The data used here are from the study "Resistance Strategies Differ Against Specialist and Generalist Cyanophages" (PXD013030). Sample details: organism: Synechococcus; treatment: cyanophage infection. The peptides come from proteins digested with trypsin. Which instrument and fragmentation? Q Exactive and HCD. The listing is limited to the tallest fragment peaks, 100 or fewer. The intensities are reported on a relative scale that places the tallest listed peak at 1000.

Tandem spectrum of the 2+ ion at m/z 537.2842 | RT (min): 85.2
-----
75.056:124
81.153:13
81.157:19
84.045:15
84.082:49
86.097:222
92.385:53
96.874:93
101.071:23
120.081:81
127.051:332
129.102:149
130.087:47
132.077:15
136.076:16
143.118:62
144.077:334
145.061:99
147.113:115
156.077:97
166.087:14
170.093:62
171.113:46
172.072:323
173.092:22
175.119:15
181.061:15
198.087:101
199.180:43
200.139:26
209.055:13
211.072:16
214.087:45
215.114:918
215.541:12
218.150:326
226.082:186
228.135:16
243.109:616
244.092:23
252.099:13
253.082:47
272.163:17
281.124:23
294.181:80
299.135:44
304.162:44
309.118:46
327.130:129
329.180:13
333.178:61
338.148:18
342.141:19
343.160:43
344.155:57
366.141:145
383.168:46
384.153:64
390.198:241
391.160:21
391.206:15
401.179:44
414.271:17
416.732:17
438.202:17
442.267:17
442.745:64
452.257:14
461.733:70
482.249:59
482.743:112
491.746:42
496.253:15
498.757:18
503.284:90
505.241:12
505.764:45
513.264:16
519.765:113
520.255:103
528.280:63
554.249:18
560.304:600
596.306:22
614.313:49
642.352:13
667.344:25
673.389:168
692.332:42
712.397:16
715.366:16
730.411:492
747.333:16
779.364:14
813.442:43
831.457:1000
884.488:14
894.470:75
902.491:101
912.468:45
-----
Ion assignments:
y1 +K 147.11
y2 +A 218.15
y3 +D 333.18
y4 +G 390.20
y5 +L 503.28
y6 +G 560.30
y7 +L 673.39
y8 +G 730.41
y9 +T 831.46
y10 +A 902.49
b1 +(cam)-N 172.07
b2 +A 243.11
b3 +T 344.16
b4 +G 401.18
y1-H2O 129.10
y1-NH3 130.09
y2-H2O 200.14
y8-H2O 712.40
y9-H2O 813.44
y10-H2O 884.49
y10-H2O^2 442.75
b2-NH3 226.08
b3-NH3 327.13
b4-H2O 383.17
b4-NH3 384.15
b5-H2O 496.25
b7-NH3 667.34
a1 144.08
a2 215.11
p-H2O^2 528.28
GL-CO internal 143.12
GL internal 171.11
AT internal 173.09
GLG internal 228.14
GDA internal 244.09
TGL internal 272.16
TGLG internal 329.18
GLGD internal 343.16
imm. K-NH3 84.08
imm. L/I 86.10
Putative IDs:
1. (cam)-NATGLGLGDAK (70%)